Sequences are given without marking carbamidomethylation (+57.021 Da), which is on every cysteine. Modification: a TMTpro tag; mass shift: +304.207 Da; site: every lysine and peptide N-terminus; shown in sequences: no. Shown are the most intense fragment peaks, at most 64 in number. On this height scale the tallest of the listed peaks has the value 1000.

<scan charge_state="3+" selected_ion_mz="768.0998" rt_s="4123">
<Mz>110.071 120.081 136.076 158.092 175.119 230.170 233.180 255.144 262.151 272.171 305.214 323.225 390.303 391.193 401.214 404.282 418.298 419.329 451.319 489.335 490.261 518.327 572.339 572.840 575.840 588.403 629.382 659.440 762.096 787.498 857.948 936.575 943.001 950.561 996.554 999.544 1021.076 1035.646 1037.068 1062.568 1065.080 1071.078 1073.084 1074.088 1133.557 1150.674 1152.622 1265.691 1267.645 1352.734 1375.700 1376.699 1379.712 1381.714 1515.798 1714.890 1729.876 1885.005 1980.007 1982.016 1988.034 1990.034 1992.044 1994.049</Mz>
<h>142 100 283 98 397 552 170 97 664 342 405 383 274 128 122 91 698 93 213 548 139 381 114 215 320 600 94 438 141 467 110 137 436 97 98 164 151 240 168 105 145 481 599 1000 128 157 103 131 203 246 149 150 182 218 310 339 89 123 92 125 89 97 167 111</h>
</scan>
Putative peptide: IAVAQYSDDVKVE[+14.0157]SR
Conf.: low, 60%
Measured neutral mass: 2301.278 Da
Annotated peaks:
ion	m/z
y1	175.119
y2	262.151
y5	936.575
y6	1035.646
y6++	518.327
y7	1150.674
y7++	575.840
y8	1265.691
y9	1352.734
y10	1515.798
y12	1714.890
y12++	857.948
y14	1885.005
y14++	943.001
b1	418.298
b2	489.335
b3	588.403
b4	659.440
b5	787.498
b6	950.561
b8	1152.622
b9	1267.645
b13++	1021.076
y1-NH3	158.092
a1	390.303
precursor-H2O+++	762.096
immonium Y	136.076
whole tag	305.214

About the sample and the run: The sample comes from Homo sapiens. The digestion used trypsin. Recorded with HCD fragmentation (instrument: Orbitrap Exploris 480).